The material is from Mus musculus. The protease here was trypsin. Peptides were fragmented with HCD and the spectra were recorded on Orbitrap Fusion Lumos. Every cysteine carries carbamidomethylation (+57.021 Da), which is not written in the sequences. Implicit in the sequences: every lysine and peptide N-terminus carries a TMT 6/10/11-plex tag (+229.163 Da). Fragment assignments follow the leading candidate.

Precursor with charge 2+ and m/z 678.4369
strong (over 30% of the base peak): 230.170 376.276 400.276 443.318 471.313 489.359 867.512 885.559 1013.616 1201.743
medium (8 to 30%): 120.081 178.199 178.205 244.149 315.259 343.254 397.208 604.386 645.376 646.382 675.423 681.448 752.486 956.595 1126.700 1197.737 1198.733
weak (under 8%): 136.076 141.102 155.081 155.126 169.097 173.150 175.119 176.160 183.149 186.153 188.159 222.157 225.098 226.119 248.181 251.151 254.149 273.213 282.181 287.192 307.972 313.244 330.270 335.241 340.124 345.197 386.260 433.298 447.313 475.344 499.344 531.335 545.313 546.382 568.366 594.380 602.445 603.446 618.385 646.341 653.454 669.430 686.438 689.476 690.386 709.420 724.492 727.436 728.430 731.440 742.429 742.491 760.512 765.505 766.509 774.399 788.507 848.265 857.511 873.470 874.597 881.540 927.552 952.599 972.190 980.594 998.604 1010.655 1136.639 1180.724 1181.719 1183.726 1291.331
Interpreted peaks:
ion	m/z
y1 +K	376.276
y2 +I	489.359
y3 +D	604.386
y4 +A	675.423
y5 +L	788.507
y6 +P	885.559
y7 +A	956.595
y8 +G	1013.616
b1 +L	343.254
b2 +G	400.276
b3 +A	471.313
b4 +P	568.366
b5 +L	681.448
b6 +A	752.486
b7 +D	867.512
b8 +I	980.594
a1	315.259
a3	443.318
a5	653.454
a6	724.492
a8	952.599
parent-H2O²⁺	669.430
internal-AP-CO	141.102
internal-AP	169.097
internal-GAP	226.119
internal-APL	282.181
internal-PLAD	397.208
cleaved tag	230.170
Suggested sequence: LGAPLADIK
ID confidence: confident, 99%
Other possibilities: none
Mods: only the fixed ones
Formula: C57[13C]8H112N12[15N]2O16
Precursor error: +0.2 ppm
Share of listed intensity explained: 65%
Taxon: Mus musculus
Precursor neutral mass: 1354.859 Da
Order taken from the database: none